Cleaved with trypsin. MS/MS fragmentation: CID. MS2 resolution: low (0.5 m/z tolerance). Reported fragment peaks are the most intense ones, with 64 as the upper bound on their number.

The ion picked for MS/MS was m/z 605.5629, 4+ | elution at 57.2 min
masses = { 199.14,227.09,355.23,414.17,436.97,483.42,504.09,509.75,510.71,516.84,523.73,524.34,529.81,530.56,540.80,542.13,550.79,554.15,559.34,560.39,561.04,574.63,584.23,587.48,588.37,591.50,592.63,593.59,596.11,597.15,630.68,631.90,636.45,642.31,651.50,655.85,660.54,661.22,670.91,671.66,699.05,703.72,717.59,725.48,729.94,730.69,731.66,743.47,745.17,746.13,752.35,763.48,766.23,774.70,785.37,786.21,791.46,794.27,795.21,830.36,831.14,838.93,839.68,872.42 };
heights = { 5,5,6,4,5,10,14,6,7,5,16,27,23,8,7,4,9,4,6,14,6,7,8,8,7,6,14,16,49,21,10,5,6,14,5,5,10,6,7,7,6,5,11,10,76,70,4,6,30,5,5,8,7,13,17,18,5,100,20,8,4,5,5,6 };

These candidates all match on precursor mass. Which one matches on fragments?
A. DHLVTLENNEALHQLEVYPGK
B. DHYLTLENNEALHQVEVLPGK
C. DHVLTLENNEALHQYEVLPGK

The answer is B.

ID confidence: confident, 99%
Ions assigned: [(414.17, "y4"), (504.09, "y9++"), (550.79, "b9++"), (560.39, "y10++ or b14+++"), (593.59, "b15+++"), (596.11, "y11++"), (642.31, "y6"), (660.54, "y12++"), (717.59, "y13++"), (725.48, "b6-H2O"), (743.47, "b6"), (774.70, "y14++"), (838.93, "y15++"), (872.42, "b7")]